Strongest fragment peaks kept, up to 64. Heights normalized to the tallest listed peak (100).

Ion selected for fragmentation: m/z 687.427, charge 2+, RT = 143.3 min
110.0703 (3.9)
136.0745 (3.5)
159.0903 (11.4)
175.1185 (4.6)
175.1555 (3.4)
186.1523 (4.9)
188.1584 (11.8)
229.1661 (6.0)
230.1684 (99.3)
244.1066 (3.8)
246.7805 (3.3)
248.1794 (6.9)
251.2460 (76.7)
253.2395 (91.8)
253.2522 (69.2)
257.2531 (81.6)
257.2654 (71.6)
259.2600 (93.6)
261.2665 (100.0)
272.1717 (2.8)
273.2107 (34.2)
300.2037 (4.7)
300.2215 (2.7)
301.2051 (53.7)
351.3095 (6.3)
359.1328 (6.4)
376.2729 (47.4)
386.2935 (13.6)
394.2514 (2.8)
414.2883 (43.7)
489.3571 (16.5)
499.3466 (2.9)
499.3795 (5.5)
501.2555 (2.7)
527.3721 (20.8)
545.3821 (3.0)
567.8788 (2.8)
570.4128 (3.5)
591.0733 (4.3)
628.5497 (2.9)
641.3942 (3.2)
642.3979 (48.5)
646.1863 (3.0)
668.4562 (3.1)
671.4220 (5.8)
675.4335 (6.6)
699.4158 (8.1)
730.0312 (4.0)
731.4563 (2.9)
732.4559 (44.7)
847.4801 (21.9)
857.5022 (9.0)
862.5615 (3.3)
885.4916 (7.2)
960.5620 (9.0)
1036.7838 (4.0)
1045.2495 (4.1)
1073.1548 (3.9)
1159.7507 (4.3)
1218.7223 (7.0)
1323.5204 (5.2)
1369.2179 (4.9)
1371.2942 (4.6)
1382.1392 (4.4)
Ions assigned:
376.2729,y1 +K(+229.16)
489.3571,y2 +I
675.4335,y3 +W
732.4559,y4 +G
847.4801,y5 +N(+0.98)
960.5620,y6 +L
301.2051,b1 +(+229.16)-A
414.2883,b2 +L
527.3721,b3 +L
642.3979,b4 +N(+0.98)
699.4158,b5 +G
885.4916,b6 +W
273.2107,a1
386.2935,a2
499.3795,a3
671.4220,a5
857.5022,a6
359.1328,internal-N(+0.98)GW
159.0903,immonium W
230.1684,whole tag
Candidates: {"(+229.16)-ALLN(+0.98)GWIK(+229.16)": 0.99}
Modifications: a TMT 6/10/11-plex tag on the N-terminus, deamidation on N4 and a TMT 6/10/11-plex tag on K8 | Molecular formula: C60[13C]8H110N12[15N]2O15 | Calculated mass: 1372.8484 Da | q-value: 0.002 | Protein: Uncharacterized protein (MGAL_10B092304B, A0A8B6HA50) | Observed mass: 1372.839 Da | Order not fixed by the main ion series: none

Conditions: Organism: Mytilus galloprovincialis. Recorded for this sample: material: oocytes; multiplexed conditions: seawater control, DMSO 1.5 M, ethylene glycol 1.5 M, each cryoprotectant with flash freezing or monitored slow freezing; fraction: 7. Protein digestion was performed with trypsin. Mass spectrometer: LTQ Orbitrap Elite.